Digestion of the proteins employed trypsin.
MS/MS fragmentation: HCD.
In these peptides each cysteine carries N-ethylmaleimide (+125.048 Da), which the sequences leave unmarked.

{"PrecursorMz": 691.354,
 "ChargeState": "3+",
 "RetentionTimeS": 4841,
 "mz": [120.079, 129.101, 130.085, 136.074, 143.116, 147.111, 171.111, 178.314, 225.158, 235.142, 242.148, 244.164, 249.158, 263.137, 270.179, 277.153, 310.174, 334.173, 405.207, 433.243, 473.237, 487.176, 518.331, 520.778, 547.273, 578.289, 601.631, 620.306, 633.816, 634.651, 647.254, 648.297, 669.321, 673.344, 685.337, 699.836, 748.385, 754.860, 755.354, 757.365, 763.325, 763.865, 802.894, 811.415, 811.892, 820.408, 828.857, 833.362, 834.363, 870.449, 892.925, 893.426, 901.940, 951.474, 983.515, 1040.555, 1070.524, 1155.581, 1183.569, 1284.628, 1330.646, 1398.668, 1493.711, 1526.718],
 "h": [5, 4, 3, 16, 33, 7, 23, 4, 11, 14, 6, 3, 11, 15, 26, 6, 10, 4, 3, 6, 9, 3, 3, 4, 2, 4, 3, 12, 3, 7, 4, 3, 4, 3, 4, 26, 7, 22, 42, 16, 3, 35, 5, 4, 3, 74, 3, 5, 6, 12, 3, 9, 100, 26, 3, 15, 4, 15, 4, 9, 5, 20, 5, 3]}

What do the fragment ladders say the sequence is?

Precursor m/z 691.354 at 3+ works out to 2071.040 Da neutral mass.

The y ladder begins at 19.018 (water plus a proton) and is read from the C-terminus:
y1 147.111: +128.093 = K
y2 310.174: +163.063 = Y
y3 473.237: +163.063 = Y
y4 620.306: +147.069 = F
y5 757.365: +137.059 = H
y6 870.449: +113.084 = L/I
y8 1040.555: +170.106 = possibly A + V, or G + L/I
y9 1155.581: +115.026 = D
y10 1284.628: +129.047 = E
y11 1398.668: +114.040 = N
y12 1526.718: +128.050 = Q
From: last y ion; to: whole peptide (MH+); difference: 545.33 = an unresolved gap

b series, read from the N-terminus, starting from a proton (1.007):
b2 171.111: +170.104 = possibly A + V, or G + L/I
b3 270.179: +99.068 = V
b4 433.243: +163.064 = Y

The complement of y 1526.718 lies 113.09 from b 433.243: L/I

Combined: {170.104}VYLQNED{170.106}LHFYYK. These steps give only the mass of each gap. Read L as L or I.

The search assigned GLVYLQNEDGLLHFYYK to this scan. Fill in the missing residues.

The gap of 170.104 is GL, calculated 170.106.
The gap of 170.106 is GL, calculated 170.106.
The peptide's calculated mass is 2071.041 Da.

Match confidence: 0.99
Peak assignments: imm. F 120.079; y1-H2O 129.101; y1-NH3 130.085; imm. Y 136.074; a2 143.116; y1 147.111; b2 171.111; int VY-CO 235.142; int LQ 242.148; int YL-CO 249.158; int VY 263.137; b3 270.179; int YL 277.153; y2 310.174; b4 433.243; y3 473.237; int QNED 487.176; y8^2+ 520.778; y9^2+ 578.289; y14^3+ 601.631; y4 620.306; y10-H2O^2+ 633.816; y15^3+ 634.651; y11^2+ 699.836; y12-H2O^2+ 754.860; y12-NH3^2+ 755.354; y5 757.365; y12^2+ 763.865; y13-NH3^2+ 811.892; y13^2+ 820.408; y6 870.449; y14-H2O^2+ 892.925; y14-NH3^2+ 893.426; y14^2+ 901.940; y15^2+ 951.474; y8 1040.555; y9 1155.581; y10 1284.628; y11 1398.668; y12 1526.718